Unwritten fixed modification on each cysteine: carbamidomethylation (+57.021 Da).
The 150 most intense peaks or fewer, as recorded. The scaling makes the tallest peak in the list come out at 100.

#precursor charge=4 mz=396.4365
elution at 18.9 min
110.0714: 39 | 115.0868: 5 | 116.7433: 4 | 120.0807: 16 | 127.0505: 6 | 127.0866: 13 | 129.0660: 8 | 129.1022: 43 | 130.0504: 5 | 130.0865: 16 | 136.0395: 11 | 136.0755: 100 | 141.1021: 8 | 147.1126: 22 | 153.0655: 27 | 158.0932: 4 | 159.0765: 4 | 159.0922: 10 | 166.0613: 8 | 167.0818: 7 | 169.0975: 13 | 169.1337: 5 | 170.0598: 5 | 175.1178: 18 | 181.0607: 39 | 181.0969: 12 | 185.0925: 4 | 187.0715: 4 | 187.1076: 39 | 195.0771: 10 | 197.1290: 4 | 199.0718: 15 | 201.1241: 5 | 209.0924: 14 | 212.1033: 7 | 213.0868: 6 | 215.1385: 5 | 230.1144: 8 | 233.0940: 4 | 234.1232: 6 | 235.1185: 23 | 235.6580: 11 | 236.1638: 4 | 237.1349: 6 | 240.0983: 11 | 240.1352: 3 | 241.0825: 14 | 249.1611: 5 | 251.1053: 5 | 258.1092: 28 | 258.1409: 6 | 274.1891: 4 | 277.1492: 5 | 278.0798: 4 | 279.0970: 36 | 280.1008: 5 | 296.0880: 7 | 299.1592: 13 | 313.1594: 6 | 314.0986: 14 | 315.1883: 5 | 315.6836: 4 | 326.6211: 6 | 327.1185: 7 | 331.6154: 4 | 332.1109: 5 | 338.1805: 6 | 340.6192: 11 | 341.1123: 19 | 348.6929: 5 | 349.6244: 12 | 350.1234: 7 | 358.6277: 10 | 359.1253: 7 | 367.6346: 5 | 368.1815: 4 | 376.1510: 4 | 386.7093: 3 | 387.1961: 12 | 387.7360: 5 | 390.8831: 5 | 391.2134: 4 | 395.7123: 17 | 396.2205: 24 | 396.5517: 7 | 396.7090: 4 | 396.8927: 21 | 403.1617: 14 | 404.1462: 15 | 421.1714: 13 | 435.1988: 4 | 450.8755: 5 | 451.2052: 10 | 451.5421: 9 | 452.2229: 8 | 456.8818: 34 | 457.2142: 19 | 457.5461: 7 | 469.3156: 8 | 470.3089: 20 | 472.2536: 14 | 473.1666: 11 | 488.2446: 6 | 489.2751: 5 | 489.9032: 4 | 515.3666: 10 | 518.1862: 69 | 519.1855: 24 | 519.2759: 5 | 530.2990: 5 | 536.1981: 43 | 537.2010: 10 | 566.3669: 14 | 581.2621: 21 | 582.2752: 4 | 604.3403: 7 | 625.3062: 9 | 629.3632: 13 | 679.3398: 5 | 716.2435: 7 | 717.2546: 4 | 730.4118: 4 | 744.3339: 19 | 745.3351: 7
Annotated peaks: 175.1178 y1+; 338.1805 y2+; 452.2229 y3+; 581.2621 y4+; 744.3339 y5+; 456.8818 y10+++; 489.9032 y11+++; 472.2536 b4+; 158.0932 y1-NH3+; 435.1988 y3-NH3+; 187.1076 a2+; 387.1961 int(TRE); 488.2446 int(TRET); 110.0714 immonium H; 136.0755 immonium Y; 457.2142 y10+++ isotope; 457.5461 y10+++ 2nd isotope; 745.3351 y5+ isotope
First choice: DVTRETHYENYR, very high
Molecular formula: C67H99N21O24
Explained intensity: 24%
Neutral mass: 1581.717 Da
Order not shown by the fragments: T3-R4, E5-H7

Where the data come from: The study's record names Homo sapiens and Mus musculus. Experimental condition: strain: C57BL/6; material: cerebellum; genotype: Sacs knockout; extract: whole tissue lysate (8 M urea); method: Orbitrap Exploris 480. Cleaved with trypsin. Fragmented by HCD.